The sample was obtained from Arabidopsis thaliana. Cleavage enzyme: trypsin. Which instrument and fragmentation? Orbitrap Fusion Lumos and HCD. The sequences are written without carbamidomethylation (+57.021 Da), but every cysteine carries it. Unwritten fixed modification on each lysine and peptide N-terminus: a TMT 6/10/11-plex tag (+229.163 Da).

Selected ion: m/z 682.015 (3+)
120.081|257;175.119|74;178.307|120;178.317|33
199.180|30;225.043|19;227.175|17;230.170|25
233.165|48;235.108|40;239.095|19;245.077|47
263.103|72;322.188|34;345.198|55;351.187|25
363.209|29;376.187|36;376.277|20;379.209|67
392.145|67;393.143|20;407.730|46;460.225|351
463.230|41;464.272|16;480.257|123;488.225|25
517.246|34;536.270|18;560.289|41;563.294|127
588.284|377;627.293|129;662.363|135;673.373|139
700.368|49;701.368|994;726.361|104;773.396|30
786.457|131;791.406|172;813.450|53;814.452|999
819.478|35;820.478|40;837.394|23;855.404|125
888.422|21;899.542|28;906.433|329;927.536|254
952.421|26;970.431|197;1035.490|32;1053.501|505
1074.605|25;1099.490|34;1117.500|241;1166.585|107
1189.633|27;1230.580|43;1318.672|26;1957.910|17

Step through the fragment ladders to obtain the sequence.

The 3+ precursor ion, m/z 682.015, has neutral mass 2043.023 Da.

y series (read from the C-terminus; start 19.018, water plus a proton):
y1 175.119: +156.101 = R
y2 322.188: +147.069 = F
y3 379.209: +57.021 = G
y4 480.257: +101.048 = T
y5 627.293: +147.036 = M(+15.99)
y6 726.361: +99.068 = V
y7 855.404: +129.043 = E
y8 970.431: +115.027 = D
y9 1117.500: +147.069 = F
y10 1230.580: +113.080 = L/I
Whole peptide (MH+) minus the last y ion: 813.45 = an unread stretch

b ions read from the N-terminal end; the starting point is a proton (1.007):
b1 345.198: +344.191 = D with the terminal +229.16
b2 460.225: +115.027 = tentatively D
b3 517.246: +57.021 = G
b4 588.284: +71.038 = A
b5 701.368: +113.084 = L/I
b6 814.452: +113.084 = L/I
b7 927.536: +113.084 = L/I
b8 1074.605: +147.069 = F
b9 1189.633: +115.028 = D
b10 1318.672: +129.039 = E

The steps fix D<gap 115.027>GALLLFDEVM[+15.9949]TGFR, where a mass stands for residues that they leave open. Leu and Ile weigh the same, so both are written L.

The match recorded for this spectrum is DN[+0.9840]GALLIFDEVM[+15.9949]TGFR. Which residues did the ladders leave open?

Gap 115.027 -> N[+0.9840] (115.027)
Whole peptide: calculated 2043.019 Da, measured 2043.023.

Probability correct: 99%
Explained peaks: 120.081 -> F immonium; 175.119 -> y1; 199.180 -> int. LL-CO; 227.175 -> int. LL; 230.170 -> intact tag; 235.108 -> int. FD-CO; 245.077 -> int. DE; 263.103 -> int. FD; 322.188 -> y2; 345.198 -> b1; 376.187 -> int. IFD; 379.209 -> y3; 392.145 -> int. FDE; 460.225 -> b2; 463.230 -> y4-NH3; 480.257 -> y4; 517.246 -> b3; 560.289 -> a4; 563.294 -> y5-CH4SO; 588.284 -> b4; 627.293 -> y5; 662.363 -> y6-CH4SO; 673.373 -> a5; 701.368 -> b5; 726.361 -> y6; 786.457 -> a6; 791.406 -> y7-CH4SO; 814.452 -> b6; 837.394 -> y7-H2O; 855.404 -> y7; 899.542 -> a7; 906.433 -> y8-CH4SO; 927.536 -> b7; 952.421 -> y8-H2O; 970.431 -> y8; 1053.501 -> y9-CH4SO; 1074.605 -> b8; 1099.490 -> y9-H2O; 1117.500 -> y9; 1166.585 -> y10-CH4SO; 1189.633 -> b9; 1230.580 -> y10; 1318.672 -> b10